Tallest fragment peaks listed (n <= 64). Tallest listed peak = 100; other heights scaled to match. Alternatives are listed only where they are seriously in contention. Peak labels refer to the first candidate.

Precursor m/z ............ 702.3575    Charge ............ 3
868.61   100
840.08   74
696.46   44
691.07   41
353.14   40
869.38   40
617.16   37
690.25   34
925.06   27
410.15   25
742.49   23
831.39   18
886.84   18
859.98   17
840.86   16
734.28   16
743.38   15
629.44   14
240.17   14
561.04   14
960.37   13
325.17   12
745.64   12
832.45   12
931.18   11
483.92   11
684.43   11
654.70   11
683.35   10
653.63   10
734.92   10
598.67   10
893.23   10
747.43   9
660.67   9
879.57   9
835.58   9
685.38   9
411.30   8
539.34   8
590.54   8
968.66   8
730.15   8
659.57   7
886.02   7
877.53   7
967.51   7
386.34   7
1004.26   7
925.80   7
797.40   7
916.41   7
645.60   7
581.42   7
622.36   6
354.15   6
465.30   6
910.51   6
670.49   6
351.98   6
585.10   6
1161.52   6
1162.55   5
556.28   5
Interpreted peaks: 240.17 b2-NH3, 353.14 b3-NH3, 354.15 b3-NH3+i, 410.15 b4-NH3, 411.30 b4-NH3+i, 539.34 y9-H2O(2+), 617.16 y17(3+), 629.44 y5, 691.07 y12(2+), 696.46 p-H2O(3+), 734.28 y13(2+), 742.49 y6, 743.38 y6+i, 840.08 y15(2+), 868.61 y16(2+), 879.57 y7, 925.06 y17(2+)
Candidate: QQLGPNSGEVESHLSFLEK(+6.02) (near certain)
Theoretical neutral mass: 2104.0532 Da | Precursor mass error: -1.2 ppm | Explained intensity: 51% | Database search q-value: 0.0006 | Source protein: Apolipoprotein A-IV (Apoa4, P06728)

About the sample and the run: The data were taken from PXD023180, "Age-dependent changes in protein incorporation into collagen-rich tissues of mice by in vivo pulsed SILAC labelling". Material from Mus musculus was analysed. Male mice were fed a heavy-lysine SILAC diet for 3-week pulses at different ages (weaning to 7 weeks, with or without a 3-week light chase; 12–15 weeks; 42–45 weeks). The study measured new protein incorporation into cartilage, bone, skin and plasma to follow proteome turnover during skeletal growth and ageing. Experimental condition: treatment: pulsed SILAC heavy lysine diet. Digestion protease: trypsin. The fragmentation method was CID. Expect fragment mass errors of up to 0.5 m/z.